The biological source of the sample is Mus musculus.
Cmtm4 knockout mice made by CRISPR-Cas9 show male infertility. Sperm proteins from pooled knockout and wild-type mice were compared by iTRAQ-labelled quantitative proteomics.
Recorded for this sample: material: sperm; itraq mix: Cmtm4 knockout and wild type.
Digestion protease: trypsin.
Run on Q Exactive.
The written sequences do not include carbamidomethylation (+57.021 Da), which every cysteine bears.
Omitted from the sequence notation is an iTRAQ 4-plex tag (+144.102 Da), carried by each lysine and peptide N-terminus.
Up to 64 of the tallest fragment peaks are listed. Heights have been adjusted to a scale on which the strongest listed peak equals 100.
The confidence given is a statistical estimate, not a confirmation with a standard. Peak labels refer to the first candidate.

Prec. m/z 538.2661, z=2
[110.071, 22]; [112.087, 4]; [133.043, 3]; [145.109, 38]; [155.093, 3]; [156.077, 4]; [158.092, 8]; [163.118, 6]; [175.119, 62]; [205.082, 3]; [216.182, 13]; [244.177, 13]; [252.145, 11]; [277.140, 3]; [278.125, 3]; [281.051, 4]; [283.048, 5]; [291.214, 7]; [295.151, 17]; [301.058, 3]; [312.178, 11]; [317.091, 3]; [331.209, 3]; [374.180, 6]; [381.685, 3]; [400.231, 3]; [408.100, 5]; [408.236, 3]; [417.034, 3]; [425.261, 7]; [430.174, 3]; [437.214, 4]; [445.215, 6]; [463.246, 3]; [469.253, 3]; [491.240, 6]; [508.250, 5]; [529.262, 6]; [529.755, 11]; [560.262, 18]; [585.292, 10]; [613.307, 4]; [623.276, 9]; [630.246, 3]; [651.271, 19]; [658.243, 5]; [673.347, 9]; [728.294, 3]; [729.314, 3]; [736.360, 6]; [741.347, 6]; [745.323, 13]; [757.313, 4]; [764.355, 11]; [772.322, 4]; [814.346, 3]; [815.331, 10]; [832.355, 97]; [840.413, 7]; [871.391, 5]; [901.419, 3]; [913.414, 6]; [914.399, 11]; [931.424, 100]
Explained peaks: 175.119 is y_1+, 312.178 is y_2+, 425.261 is y_3+, 585.292 is y_4+, 745.323 is y_5+, 832.355 is y_6+, 244.177 is b_1+, 331.209 is b_2+, 491.240 is b_3+, 651.271 is b_4+, 764.355 is b_5+, 901.419 is b_6+, 158.092 is y_1-NH3+, 295.151 is y_2-NH3+, 408.236 is y_3-NH3+, 728.294 is y_5-NH3+, 814.346 is y_6-H2O+, 815.331 is y_6-NH3+, 216.182 is a_1+, 463.246 is a_3+, 623.276 is a_4+, 736.360 is a_5+, 529.262 is precursor-H2O++, 529.755 is precursor-NH3++, 408.100 is int. SCC, 110.071 is imm H, 112.087 is imm R-NH3, 133.043 is imm C(cam), 145.109 is tag ion
Candidate sequences:
1. VSCCIHR (confidence 99%)
Molecular formula: C40[13C]3H74N15[15N]O12S2; Calculated mass: 1074.5185 Da; Bond coverage: 6 of 6; Source protein: Beta-defensin (Defb26, Q30KN7); Position in protein: 55-61; Order not fixed by the main ion series: none